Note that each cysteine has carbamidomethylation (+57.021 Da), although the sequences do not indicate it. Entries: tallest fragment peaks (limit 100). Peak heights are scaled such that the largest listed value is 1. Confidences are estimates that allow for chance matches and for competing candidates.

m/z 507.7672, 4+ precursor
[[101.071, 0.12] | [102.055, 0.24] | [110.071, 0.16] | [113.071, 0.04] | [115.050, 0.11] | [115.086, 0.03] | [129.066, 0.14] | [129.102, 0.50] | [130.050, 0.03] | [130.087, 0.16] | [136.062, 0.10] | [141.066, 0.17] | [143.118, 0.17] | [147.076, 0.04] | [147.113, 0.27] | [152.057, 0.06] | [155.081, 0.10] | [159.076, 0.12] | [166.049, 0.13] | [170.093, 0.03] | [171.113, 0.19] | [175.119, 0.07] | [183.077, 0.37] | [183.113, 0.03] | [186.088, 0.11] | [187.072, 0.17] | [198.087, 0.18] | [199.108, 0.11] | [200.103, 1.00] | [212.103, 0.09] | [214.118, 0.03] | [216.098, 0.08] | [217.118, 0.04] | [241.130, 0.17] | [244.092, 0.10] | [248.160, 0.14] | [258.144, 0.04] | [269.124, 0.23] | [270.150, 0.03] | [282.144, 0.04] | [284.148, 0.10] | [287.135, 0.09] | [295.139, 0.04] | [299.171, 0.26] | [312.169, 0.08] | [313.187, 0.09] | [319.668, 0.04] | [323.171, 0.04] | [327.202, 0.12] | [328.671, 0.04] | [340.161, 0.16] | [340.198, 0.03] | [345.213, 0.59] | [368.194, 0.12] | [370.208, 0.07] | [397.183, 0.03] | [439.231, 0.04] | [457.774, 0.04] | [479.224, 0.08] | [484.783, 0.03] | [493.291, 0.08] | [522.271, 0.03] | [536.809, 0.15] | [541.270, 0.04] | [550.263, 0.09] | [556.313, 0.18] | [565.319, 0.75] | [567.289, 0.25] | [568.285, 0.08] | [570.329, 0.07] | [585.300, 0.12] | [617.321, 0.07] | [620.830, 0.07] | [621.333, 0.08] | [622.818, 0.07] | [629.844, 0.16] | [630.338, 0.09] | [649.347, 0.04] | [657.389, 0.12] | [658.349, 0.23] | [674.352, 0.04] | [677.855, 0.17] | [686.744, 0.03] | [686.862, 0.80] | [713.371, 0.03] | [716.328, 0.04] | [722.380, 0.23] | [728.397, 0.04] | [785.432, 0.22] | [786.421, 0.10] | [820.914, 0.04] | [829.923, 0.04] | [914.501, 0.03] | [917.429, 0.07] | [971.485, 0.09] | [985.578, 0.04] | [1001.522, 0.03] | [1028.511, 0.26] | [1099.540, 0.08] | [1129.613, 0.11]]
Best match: AQVAGGTAGGEGSATRPSKPTK, 99%
Formula: C83H142N28O31 | Precursor error: +0.1 ppm | Intensity explained: 70% | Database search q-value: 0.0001 | From protein: Na(+)/H(+) antiporter 2 (NCU00430, Q7RXS9) | Species: Neurospora crassa | Order not fixed by the main ion series: A1-Q2, G5-T7, T15-R16, P17-K19
Interpreted peaks:
ion	m/z
immonium Q	101.071
immonium E	102.055
internal GG	115.050
internal AG	129.066
y1-18	129.102
y1-17	130.087
internal GT-18	141.066
internal VA-28	143.118
y1	147.113
internal GT	159.076
internal VA	171.113
b2-17	183.077
internal AGG	186.088
internal GE	187.072
internal GGT-18	198.087
internal PT	199.108
b2	200.103
internal GGT	216.098
internal GGE	244.092
y2	248.160
b3-17	282.144
internal AGGT	287.135
b3	299.171
internal PSK	313.187
y3-18	327.202
y3	345.213
b4	370.208
y8(2+)	457.774
y9-17(2+)	484.783
y9(2+)	493.291
y10(2+)	536.809
y11-18(2+)	556.313
y11(2+)	565.319
b7-18	567.289
b7	585.300
y12-18(2+)	620.830
y12-17(2+)	621.333
y12(2+)	629.844
y13-18(2+)	649.347
y6	657.389
y13(2+)	658.349
y14-18(2+)	677.855
y14(2+)	686.862
y15(2+)	722.380
y18-18(2+)	820.914
y18(2+)	829.923
y9	985.578

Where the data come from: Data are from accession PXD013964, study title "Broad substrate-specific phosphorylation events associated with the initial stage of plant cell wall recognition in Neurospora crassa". In terms of species, the sample is from Neurospora crassa. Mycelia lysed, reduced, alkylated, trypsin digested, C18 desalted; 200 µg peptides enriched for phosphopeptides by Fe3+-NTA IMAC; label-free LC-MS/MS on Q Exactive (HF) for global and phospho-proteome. Recorded for this sample: strain: FGSC 2489; genotype: wild type; medium: Vogel's salts, pre-grown on 2% sucrose; treatment: glucomannodextrins; dose: 2 mM; time: 2 minute. The proteins underwent trypsin digestion.